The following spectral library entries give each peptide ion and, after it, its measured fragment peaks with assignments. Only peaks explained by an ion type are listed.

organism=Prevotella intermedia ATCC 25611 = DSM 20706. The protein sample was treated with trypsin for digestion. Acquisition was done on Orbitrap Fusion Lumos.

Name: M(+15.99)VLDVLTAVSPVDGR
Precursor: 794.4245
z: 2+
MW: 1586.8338
mz, INTENSITY [%], annotation
171.113, 6, int AV
175.119, 14, y1
183.113, 12, b2-CH4SO
197.128, 15, int PV
219.116, 74, a2
229.119, 7, int LD
232.140, 62, y2
247.111, 55, b2
296.197, 14, b3-CH4SO
328.186, 7, int VLD
360.195, 53, b3
411.224, 20, b4-CH4SO
475.223, 61, b4
510.296, 9, b5-CH4SO
526.262, 12, y5-NH3
543.289, 28, y5
546.295, 11, a5
574.292, 17, b5
630.321, 53, y6
729.389, 42, y7
800.427, 54, y8
901.475, 100, y9
1014.559, 93, y10
1113.627, 28, y11
1228.653, 47, y12
1341.738, 28, y13
Reliability: 0.99

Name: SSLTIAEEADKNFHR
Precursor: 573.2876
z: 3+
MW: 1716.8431
mz, INTENSITY [%], annotation
102.055, 15, Imm-E
110.071, 16, Imm-H
120.080, 27, Imm-F
147.076, 33, a2
173.128, 21, int SL-CO
175.071, 29, b2
175.119, 39, y1
185.128, 11, int IA
187.144, 50, int LT-CO
197.128, 24, int LT-H2O
201.087, 13, int AE
201.123, 14, int SL
215.139, 37, int LT
270.145, 38, b3-H2O
286.176, 8, int TIA
312.178, 7, y2
330.130, 8, int AEE
371.193, 23, b4-H2O
389.204, 15, b4
459.246, 10, y3
499.742, 8, y8-H2O²⁺
508.750, 17, y8²⁺
564.264, 11, y9-H2O²⁺
600.275, 8, y10-NH3²⁺
608.790, 100, y10²⁺
656.818, 7, y11-NH3²⁺
665.332, 64, y11²⁺
701.385, 33, y5
706.851, 8, y12-H2O²⁺
707.348, 12, y12-NH3²⁺
715.856, 97, y12²⁺
763.389, 8, y13-H2O²⁺
763.892, 13, y13-H2O²⁺ iso1
772.397, 45, y13²⁺
816.411, 20, y6
887.447, 31, y7
1016.492, 35, y8
1145.534, 21, y9
1216.570, 45, y10
Reliability: 0.99